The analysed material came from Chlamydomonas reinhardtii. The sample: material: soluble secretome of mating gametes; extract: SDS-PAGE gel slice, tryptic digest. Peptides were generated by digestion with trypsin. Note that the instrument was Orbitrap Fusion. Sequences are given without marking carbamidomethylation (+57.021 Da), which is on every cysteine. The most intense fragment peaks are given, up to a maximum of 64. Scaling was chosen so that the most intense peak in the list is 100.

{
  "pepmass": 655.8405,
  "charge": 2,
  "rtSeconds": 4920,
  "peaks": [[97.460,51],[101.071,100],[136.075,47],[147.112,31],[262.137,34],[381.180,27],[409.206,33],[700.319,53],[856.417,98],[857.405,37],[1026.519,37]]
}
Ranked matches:
  VGQGLGVYQFDK [0.99]
Molecular formula: C60H91N15O18; Monoisotopic mass: 1309.6667 Da; Mass error: -0.2 ppm; Intensity explained: 79%; Bonds covered: 6 of 11; From protein: Ferritin (Fer1, Q8LRU1); Residues: 226-237; Residues the ladder does not order: V1-Q3, G4-L5, G6-V7, Y8-Q9
Interpreted peaks:
m/z 101.071: Q immonium
m/z 136.075: Y immonium
m/z 147.112: y1
m/z 262.137: y2
m/z 409.206: y3
m/z 700.319: y5
m/z 856.417: y7
m/z 1026.519: y9